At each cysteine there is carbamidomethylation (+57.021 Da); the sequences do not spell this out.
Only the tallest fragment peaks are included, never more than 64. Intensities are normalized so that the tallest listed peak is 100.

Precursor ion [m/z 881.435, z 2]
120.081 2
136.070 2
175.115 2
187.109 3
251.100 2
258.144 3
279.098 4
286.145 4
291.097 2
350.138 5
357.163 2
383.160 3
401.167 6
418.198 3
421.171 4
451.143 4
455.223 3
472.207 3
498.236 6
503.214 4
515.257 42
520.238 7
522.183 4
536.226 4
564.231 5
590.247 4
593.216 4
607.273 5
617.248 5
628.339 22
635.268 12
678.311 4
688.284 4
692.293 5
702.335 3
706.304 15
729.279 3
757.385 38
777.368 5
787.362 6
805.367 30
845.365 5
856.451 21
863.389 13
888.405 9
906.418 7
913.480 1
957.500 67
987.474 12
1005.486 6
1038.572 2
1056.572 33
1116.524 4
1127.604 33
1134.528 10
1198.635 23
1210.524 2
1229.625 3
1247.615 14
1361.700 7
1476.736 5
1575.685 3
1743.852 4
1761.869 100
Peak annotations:
515.257: y5
628.339: y6 +L
757.385: y7 +Q(deam)
856.451: y8 +V
957.500: y9 +T
1056.572: y10 +V
1127.604: y11 +A
1198.635: y12 +A
1361.700: y13 +Y
1476.736: y14 +D
401.167: b4
564.231: b5 +Y
635.268: b6 +A
706.304: b7 +A
805.367: b8 +V
906.418: b9 +T
1005.486: b10 +V
1134.528: b11 +Q(deam)
1247.615: b12 +L
498.236: y5-NH3
383.160: b4-H2O
787.362: b8-H2O
888.405: b9-H2O
987.474: b10-H2O
1116.524: b11-H2O
258.144: a3
607.273: a6
678.311: a7
1761.869: p
279.098: internal-DY
421.171: internal-DYAA
What it could be:
1. DGIDYAAVTVQ(deam)LPGGER 0.99
Elemental formula: C76H120N20O28 | Share of listed intensity explained: 82% | Bonds covered: 10 of 16 | Observed mass: 1760.855 Da | Order not fixed by the main ion series: D1-I3, P13-R17

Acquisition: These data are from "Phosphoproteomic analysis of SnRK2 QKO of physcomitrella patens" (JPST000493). Sample details: organism: Physcomitrella patens. The digesting enzyme was trypsin. The mass spectrometer used for acquisition was TripleTOF 5600.